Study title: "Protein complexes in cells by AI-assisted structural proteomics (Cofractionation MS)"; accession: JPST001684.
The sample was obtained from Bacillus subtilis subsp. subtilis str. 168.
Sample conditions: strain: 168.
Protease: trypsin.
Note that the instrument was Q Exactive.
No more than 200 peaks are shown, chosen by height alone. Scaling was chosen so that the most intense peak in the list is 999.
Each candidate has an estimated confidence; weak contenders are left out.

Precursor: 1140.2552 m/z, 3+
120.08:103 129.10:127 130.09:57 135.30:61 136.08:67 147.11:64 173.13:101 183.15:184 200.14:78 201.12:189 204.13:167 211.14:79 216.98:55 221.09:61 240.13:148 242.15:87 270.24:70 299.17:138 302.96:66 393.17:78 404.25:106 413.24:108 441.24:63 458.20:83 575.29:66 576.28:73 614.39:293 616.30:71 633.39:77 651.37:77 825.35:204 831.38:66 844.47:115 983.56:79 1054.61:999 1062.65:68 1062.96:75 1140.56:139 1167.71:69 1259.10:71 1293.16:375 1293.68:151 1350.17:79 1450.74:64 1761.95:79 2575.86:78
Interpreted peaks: nothing assigned
Matches: none found